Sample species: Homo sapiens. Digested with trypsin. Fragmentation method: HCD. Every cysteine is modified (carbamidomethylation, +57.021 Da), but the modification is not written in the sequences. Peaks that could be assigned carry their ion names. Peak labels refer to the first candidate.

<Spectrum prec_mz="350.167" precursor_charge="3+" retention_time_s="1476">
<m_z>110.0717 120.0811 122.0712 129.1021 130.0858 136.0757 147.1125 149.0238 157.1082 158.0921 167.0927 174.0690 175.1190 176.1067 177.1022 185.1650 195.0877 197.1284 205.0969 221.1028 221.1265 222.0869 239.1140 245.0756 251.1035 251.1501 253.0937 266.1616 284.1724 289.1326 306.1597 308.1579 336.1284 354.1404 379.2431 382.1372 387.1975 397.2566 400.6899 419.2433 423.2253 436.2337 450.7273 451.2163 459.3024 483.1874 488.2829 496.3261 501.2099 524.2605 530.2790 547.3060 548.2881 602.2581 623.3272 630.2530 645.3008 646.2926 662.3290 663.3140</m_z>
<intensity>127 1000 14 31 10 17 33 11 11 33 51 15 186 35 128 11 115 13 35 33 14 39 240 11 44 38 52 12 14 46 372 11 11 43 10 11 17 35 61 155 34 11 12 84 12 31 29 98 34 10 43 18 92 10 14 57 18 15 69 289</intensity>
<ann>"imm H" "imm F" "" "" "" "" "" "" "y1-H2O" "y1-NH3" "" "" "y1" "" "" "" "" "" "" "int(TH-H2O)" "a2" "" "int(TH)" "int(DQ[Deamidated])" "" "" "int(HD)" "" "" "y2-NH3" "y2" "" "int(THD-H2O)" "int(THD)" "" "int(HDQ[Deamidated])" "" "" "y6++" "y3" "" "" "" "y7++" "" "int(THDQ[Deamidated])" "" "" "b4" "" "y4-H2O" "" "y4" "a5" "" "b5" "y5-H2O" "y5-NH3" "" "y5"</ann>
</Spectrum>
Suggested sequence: FTHDQ[Deamidated]IMR
Posterior probability: 99%
Chemical formula: C45H69N13O14S
Intensity explained: 75%
Bond coverage: 7 of 7